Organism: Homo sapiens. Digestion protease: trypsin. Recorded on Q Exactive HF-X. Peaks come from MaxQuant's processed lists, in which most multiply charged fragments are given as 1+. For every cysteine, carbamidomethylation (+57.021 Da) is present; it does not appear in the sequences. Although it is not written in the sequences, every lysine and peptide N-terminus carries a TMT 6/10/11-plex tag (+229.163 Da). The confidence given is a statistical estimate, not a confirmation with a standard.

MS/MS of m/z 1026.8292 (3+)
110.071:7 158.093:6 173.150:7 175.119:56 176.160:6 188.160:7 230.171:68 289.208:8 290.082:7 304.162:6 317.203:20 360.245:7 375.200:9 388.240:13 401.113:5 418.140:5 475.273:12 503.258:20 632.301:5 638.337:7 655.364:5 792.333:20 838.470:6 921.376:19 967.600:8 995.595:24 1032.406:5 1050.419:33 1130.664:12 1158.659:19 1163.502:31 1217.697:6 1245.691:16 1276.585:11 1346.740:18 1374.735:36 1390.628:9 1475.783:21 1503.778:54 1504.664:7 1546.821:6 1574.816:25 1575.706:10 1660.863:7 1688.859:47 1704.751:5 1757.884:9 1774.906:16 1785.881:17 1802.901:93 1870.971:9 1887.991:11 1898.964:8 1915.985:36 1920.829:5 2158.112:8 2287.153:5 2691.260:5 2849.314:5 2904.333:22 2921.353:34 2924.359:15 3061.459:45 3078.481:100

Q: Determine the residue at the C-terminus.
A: That is arginine (R).

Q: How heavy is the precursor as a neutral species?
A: (m/z − 1.00728) × 3 = 3077.466 Da.

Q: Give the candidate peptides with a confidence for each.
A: SASYKYSEEANNLIEECEQAER
Confidence: very strong

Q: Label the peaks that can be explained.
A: 158.093 y1-NH3, 175.119 y1, 230.171 tag ion, 289.208 a1, 290.082 int(EC), 304.162 y2, 317.203 b1, 360.245 a2, 375.200 y3, 388.240 b2, 418.140 int(CEQ), 475.273 b3, 503.258 y4, 632.301 y5, 638.337 b4, 792.333 y6, 921.376 y7, 967.600 a5, 995.595 b5, 1032.406 y8-H2O, 1050.419 y8, 1130.664 a6, 1158.659 b6, 1163.502 y9, 1217.697 a7, 1245.691 b7, 1276.585 y10, 1346.740 a8, 1374.735 b8, 1390.628 y11, 1475.783 a9, 1503.778 b9, 1504.664 y12, 1546.821 a10, 1574.816 b10, 1575.706 y13, 1660.863 a11, 1688.859 b11, 1704.751 y14, 1774.906 a12, 1785.881 b12-NH3, 1802.901 b12, 1887.991 a13, 1898.964 b13-NH3, 1915.985 b13, 1920.829 y16, 2158.112 b15, 2287.153 b16, 2691.260 y20, 3078.481 precursor

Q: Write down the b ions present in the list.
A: b1, b2, b3, b4, b5, b6, b7, b8, b9, b10, b11, b12, b13, b15 and b16.

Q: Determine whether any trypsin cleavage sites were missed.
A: Missed cleavage count: 1; located after K5.

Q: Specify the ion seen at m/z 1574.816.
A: m/z 1574.816 is b10: the first 10 residues (SASYKYSEEA), charge 1+.

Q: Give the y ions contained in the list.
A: y1, y2, y3, y4, y5, y6, y7, y8, y9, y10, y11, y12, y13, y14, y16 and y20.